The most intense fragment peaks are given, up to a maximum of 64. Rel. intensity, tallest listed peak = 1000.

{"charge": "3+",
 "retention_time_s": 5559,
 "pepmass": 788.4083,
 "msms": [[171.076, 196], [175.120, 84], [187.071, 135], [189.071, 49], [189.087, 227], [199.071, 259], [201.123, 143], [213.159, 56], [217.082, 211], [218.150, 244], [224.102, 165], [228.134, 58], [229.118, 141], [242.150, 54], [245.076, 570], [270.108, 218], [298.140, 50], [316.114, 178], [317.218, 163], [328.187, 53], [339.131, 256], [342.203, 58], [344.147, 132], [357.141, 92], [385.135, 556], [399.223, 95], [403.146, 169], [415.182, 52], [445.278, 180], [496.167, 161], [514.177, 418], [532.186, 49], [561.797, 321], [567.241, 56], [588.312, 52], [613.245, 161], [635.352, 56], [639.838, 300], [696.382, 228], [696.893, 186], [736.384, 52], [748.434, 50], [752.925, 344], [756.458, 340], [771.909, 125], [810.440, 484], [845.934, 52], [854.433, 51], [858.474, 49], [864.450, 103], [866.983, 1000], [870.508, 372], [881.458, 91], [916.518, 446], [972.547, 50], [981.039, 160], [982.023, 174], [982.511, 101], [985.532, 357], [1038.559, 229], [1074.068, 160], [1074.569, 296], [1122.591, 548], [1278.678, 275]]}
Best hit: ESADEVLDLLGVHN[+0.9840]NPTLQVAK [95%] or ESADEVLDLLGVHNN[+0.9840]PTLQVAK [5%]
The peaks do not settle the modification site.
Precursor error: +0.6 ppm; Intensity explained: 82%; From protein: Citrate synthase (Pden_3716, A1B8D9); Organism: Paracoccus denitrificans
Peak annotations under the best match:
internal AD 187.071
a2 189.087
b2-H2O 199.071
y2-NH3 201.123
internal VL 213.159
b2 217.082
y2 218.150
internal QV 228.134
internal EV 229.118
internal LQ 242.150
internal DE 245.076
b3-H2O 270.108
internal ADE 316.114
y3 317.218
internal VLD 328.187
internal EVL 342.203
internal DEV 344.147
b4-H2O 385.135
internal DLLG 399.223
b4 403.146
internal ADEV 415.182
y4 445.278
b5-H2O 514.177
b5 532.186
y10++ 561.797
b6-H2O 613.245
y12++ 639.838
y13++ 696.382
y14++ 752.925
y7 756.458
y15++ 810.440
y16-NH3++ 858.474
y16++ 866.983
y8 870.508
y17++ 916.518
y18++ 981.039
y9 985.532
y19++ 1038.559
y20++ 1074.068
y20++ 13C 1074.569
y10 1122.591
y12 1278.678

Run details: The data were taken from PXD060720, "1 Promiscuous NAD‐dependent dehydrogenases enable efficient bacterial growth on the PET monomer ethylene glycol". The sample was prepared from Paracoccus denitrificans SD1. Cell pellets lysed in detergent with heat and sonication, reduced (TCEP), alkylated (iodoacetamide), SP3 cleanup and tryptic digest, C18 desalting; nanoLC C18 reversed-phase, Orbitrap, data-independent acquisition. Recorded for this sample: material: cells. Digest: trypsin. Acquisition: HCD on Orbitrap Exploris 480.